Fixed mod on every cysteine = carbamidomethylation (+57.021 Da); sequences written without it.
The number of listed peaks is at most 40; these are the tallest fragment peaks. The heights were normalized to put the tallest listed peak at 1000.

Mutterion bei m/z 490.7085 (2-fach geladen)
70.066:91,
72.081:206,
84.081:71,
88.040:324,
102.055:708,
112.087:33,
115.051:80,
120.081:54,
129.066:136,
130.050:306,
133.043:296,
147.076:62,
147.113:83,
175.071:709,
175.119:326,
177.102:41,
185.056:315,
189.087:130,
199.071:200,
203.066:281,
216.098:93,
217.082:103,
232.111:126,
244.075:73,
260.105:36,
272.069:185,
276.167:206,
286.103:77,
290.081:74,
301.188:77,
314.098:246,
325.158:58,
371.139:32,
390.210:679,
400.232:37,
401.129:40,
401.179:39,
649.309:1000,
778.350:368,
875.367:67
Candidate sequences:
- DSECVNTR, 0.95
Modifications: only the fixed ones; Intensity explained: 83%; Backbone bonds with an ion: 5 of 7; Order not shown by the fragments: D1-S2, C4-V5
Fragment annotation: immonium V 72.081 | a1 88.040 | immonium E 102.055 | immonium R-NH3 112.087 | immonium C(cam) 133.043 | a2 175.071 | y1 175.119 | b2-H2O 185.056 | internal SE-CO 189.087 | internal SE-H2O 199.071 | b2 203.066 | internal NT 216.098 | internal SE 217.082 | internal CV-CO 232.111 | internal CV 260.105 | internal EC-H2O 272.069 | y2 276.167 | internal EC 290.081 | b3-H2O 314.098 | y5++ 325.158 | y3 390.210 | y5 649.309 | y6 778.350

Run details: Source organism: Canis lupus familiaris. Conditions of this sample: strain: adipose-derived mesenchymal stem cells; material: secretome (conditioned culture medium); health: healthy donor; medium: serum-free DMEM low glucose, 48 h; extract: TCA/deoxycholate protein precipitation, trypsin digest. The peptides come from proteins digested with trypsin. MS/MS acquired on Q Exactive Plus.